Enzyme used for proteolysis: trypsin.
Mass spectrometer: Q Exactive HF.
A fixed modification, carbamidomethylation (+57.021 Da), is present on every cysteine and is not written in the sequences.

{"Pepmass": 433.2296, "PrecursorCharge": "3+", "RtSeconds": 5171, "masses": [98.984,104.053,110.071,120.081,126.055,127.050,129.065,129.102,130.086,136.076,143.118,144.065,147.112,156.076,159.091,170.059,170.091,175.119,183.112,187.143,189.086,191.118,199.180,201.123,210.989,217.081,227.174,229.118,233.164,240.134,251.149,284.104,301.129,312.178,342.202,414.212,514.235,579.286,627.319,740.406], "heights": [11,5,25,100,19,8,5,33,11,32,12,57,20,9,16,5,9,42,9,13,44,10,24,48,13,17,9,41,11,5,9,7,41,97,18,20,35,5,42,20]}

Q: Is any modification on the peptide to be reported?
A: Negative.

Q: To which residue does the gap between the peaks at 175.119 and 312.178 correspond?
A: Subtraction gives 137.059, which matches the residue mass of histidine (H) (137.059).

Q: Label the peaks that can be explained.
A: [(110.071, "imm. H"), (175.119, "y1"), (189.086, "a2"), (217.081, "b2"), (312.178, "y2"), (342.202, "int LDL"), (514.235, "y4"), (627.319, "y5"), (740.406, "y6")]

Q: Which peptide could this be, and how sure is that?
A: DTLDLLLSDHR, 99%

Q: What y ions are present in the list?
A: y1, y2, y4, y5 and y6.

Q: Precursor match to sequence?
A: Error -0.3 ppm vs. calculated m/z 433.2297.